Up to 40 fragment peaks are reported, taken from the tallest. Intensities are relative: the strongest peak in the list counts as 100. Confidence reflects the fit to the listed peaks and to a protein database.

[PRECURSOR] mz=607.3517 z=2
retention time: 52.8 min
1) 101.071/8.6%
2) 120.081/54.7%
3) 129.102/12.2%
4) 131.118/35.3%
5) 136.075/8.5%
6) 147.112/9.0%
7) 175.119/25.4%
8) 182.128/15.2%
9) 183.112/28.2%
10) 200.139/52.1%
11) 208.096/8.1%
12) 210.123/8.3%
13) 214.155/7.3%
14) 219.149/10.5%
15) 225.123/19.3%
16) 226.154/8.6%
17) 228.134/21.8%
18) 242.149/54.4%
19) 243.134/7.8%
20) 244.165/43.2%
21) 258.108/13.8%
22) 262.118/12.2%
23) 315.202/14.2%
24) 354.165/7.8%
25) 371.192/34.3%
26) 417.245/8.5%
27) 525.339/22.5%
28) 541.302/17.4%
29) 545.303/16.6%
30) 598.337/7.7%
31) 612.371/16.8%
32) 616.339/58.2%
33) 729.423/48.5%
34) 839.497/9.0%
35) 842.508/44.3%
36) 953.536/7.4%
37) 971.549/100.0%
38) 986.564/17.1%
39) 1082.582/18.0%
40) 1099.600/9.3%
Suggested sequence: QVFNLSPLAPK - 99%
Modifications: none | Elemental formula: C57H92N14O15 | Theoretical neutral mass: 1212.6867 Da | Mass error: +1.8 ppm | Intensity explained: 32% | Backbone bonds with an ion: 7 of 10 | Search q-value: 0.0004 | Protein: Uncharacterized protein LOC116288635 (LOC116288635, A0A6P8H4P1) | Location: 52-62 | Order not fixed by the main ion series: Q1-V2, N4-L5, P7-L8
What each peak is:
a(1) 101.071
imm. F 120.081
y(1)-H2O 129.102
y(1) 147.112
a(2) 200.139
b(2)-H2O 210.123
y(2)-H2O 226.154
b(2) 228.134
y(2) 244.165
y(3) 315.202
y(5) 525.339
y(6) 612.371
y(8) 839.497
y(9) 986.564

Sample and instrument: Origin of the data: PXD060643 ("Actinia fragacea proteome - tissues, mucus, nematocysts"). Sample origin: Actinia fragacea. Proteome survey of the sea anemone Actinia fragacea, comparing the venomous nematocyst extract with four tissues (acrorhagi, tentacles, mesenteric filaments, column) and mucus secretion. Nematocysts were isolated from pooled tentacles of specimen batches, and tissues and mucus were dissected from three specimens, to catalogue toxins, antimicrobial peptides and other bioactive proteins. Recorded for this sample: extract: SDT buffer protein extract, trypsin digest. Enzyme: trypsin. Spectrometer: Q Exactive HF.